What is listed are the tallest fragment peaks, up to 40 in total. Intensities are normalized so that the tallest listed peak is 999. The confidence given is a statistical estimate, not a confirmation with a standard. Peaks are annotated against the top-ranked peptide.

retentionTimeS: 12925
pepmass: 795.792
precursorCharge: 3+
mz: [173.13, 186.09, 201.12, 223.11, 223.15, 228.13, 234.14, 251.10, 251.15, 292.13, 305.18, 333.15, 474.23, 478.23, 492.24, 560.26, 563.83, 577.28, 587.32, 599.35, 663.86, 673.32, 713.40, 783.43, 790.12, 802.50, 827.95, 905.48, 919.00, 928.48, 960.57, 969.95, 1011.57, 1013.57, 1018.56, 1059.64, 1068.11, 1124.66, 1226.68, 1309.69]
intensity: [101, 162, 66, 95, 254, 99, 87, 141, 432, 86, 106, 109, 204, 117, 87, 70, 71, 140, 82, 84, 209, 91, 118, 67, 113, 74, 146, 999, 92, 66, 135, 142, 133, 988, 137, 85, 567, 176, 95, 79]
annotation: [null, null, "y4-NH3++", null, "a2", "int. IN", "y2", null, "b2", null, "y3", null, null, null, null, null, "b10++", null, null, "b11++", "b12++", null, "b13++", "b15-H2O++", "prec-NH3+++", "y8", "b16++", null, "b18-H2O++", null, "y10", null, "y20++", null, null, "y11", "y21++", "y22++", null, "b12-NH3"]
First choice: HLLGRPPINQAEVSAAISLIASK
Chance of being right: 99%
Theoretical neutral mass: 2384.3540 Da; Backbone bonds with an ion: 11 of 22; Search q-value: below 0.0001

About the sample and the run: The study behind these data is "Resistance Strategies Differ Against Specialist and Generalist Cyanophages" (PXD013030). Conditions of this sample: organism: Synechococcus; treatment: cyanophage infection. The proteins underwent trypsin digestion. Acquired on Q Exactive with HCD.